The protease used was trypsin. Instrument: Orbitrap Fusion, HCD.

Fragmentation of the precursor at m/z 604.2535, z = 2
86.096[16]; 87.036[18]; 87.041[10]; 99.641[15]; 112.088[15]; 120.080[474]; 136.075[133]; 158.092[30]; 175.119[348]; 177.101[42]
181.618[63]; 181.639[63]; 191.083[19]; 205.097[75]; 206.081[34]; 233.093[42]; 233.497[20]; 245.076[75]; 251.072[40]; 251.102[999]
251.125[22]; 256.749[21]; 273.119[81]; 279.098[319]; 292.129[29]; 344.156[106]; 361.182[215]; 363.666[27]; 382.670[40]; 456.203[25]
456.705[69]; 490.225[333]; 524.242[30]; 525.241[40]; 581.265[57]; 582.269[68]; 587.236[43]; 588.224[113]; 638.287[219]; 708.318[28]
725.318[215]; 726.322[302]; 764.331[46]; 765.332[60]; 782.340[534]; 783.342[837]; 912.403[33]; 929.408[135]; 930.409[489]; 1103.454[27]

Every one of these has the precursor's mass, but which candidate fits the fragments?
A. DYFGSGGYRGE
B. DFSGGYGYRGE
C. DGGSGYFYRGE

Option A. Counting the matched b and y ions gives 8 for A, 3 for B and 2 for C.

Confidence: 99%
Fragment matches:
112.088,imm. R-NH3
120.080,imm. F
136.075,imm. Y
177.101,internal FG-CO
205.097,internal FG
251.102,a2+
279.098,b2+
292.129,internal FGS
344.156,y3-NH3+
361.182,y3+
382.670,y8-H2O++
456.203,y9-H2O++
524.242,y4+
581.265,y5+
638.287,y6+
725.318,y7+
764.331,y8-H2O+
782.340,y8+
929.408,y9+